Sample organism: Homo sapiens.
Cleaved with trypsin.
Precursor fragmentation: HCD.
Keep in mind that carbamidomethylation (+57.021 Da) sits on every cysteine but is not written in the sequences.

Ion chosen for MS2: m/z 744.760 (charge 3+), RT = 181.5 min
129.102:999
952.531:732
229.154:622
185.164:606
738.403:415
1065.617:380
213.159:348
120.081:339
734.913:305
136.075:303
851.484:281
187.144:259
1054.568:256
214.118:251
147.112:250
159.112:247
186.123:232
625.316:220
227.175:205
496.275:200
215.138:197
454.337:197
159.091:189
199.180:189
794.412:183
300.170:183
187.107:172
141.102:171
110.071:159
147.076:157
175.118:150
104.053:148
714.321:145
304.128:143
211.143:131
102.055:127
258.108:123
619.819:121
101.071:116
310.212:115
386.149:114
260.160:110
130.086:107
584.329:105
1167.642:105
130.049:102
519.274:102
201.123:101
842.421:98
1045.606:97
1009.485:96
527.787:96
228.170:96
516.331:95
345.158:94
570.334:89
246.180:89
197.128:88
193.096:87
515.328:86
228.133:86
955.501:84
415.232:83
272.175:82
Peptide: LVKLPCQTNIITILESYVK
Match probability: 99%
Mods: only the fixed ones
Calculated monoisotopic mass: 2231.2599 Da
Bond coverage: 11 of 18
Source protein: MSL complex subunit 3 (MSL3, Q8N5Y2)
Protein positions: 197-215
Neutral mass: 2231.258 Da
Interpreted peaks:
147.112 y1
246.180 y2
496.275 y4
625.316 y5
738.403 y6
851.484 y7
952.531 y8
1065.617 y9
213.159 b2
454.337 b4
1054.568 b9
527.787 b9^2
1167.642 b10
584.329 b10^2
129.102 y1-H2O
130.086 y1-NH3
228.170 y2-H2O
229.154 y2-NH3
519.274 b9-NH3^2
185.164 a2
187.144 internal IT-CO
197.128 internal IT-H2O
199.180 internal II-CO
211.143 internal LP
215.138 internal IT
227.175 internal II
228.133 internal NI
386.149 internal PCQ
714.321 internal PCQTNI
101.071 imm Q
102.055 imm E
136.075 imm Y